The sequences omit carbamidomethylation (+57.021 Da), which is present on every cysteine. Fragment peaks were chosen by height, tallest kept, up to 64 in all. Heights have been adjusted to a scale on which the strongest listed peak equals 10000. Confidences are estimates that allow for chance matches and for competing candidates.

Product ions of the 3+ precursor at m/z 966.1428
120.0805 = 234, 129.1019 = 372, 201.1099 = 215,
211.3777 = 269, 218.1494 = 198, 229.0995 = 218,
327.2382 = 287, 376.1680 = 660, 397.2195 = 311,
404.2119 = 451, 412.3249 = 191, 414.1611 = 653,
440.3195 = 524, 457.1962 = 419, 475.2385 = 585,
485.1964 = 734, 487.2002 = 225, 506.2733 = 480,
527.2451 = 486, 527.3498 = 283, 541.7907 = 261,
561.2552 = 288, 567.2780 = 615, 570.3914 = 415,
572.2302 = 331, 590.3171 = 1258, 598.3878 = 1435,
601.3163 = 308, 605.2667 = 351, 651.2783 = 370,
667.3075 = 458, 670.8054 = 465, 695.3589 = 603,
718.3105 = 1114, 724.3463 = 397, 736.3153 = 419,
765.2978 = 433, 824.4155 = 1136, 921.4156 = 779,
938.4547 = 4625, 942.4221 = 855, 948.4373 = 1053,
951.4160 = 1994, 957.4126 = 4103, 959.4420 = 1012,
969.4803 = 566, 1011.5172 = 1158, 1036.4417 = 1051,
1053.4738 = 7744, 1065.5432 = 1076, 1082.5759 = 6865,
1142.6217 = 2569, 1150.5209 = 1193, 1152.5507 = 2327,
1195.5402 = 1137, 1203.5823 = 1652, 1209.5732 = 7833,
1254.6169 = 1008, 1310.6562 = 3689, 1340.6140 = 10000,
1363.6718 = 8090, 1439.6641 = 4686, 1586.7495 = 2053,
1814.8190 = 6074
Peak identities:
immonium F: 120.0805
y_1-18: 129.1019
y_2: 218.1494
internal PM: 229.0995
b_3: 327.2382
internal PMF: 376.1680
y_4: 404.2119
a_4: 412.3249
internal PSND: 414.1611
b_4: 440.3195
internal PSNDA: 485.1964
b_10(2+): 506.2733
y_9(2+): 527.2451
b_5: 527.3498
b_11(2+): 541.7907
y_5: 567.2780
a_6: 570.3914
b_12(2+): 590.3171
b_6: 598.3878
y_12(2+): 670.8054
y_6: 695.3589
y_7: 824.4155
y_8-17: 921.4156
y_8: 938.4547
y_9-17: 1036.4417
y_9: 1053.4738
b_11-17: 1065.5432
b_11: 1082.5759
y_10: 1152.5507
y_11: 1209.5732
b_13: 1310.6562
y_12: 1340.6140
y_13: 1439.6641
y_14: 1586.7495
y_16: 1814.8190
First choice: KVVISAPSNDAPMFVMGVN(+0.98)NEKYDAAK 95%
Chemical formula: C127H202N32O41S2
Monoisotopic mass: 2895.4147 Da
Intensity explained: 68%
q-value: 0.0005
Neutral mass: 2895.407 Da
Order taken from the database: K1-V3, P7-D10, D24-A25, A26-K27

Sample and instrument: The sample analysed here came from Polytomella sp. SAG 198.80. Recorded for this sample: strain: SAG 198.80; material: cells; medium: HBP medium with butyrate (1 gC/L); time: exponential growth phase. Proteins were subjected to digestion with trypsin. Acquisition instrument: Q Exactive HF.